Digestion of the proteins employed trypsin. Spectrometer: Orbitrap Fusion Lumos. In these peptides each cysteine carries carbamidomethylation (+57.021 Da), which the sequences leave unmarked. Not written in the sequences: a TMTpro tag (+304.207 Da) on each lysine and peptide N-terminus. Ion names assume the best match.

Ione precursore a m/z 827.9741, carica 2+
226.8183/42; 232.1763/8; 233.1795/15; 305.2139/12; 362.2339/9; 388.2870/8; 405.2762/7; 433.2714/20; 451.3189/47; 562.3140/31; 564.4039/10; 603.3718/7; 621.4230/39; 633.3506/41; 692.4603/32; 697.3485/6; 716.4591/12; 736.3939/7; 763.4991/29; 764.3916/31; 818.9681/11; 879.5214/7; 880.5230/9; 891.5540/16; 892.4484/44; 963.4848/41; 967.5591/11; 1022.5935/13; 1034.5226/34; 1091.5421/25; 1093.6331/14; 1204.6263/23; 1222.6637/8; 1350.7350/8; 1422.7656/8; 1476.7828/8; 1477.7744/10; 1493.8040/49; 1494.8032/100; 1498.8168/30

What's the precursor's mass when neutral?
That works out to 1653.934 Da: (m/z − 1.00728) × 2.

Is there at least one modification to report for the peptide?
No, none.

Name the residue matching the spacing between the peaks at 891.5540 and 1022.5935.
The peaks are 131.0395 apart, matching methionine (M) with residue mass 131.0405.

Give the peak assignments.
451.32 → y1+
564.40 → y2+
621.42 → y3+
692.46 → y4+
763.50 → y5+
891.55 → y6+
1022.59 → y7+
1093.63 → y8+
1222.66 → y9+
362.23 → b1+
433.27 → b2+
562.31 → b3+
633.35 → b4+
764.39 → b5+
892.45 → b6+
963.48 → b7+
1034.52 → b8+
1091.54 → b9+
1204.63 → b10+
405.28 → a2+
736.39 → a5+
818.97 → p-H2O++
305.21 → whole tag

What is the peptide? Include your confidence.
GAEAMQAAGLK, 0.99

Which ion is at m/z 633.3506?
That peak, m/z 633.3506, is b4+: the first 4 residues (GAEA), charge 1+.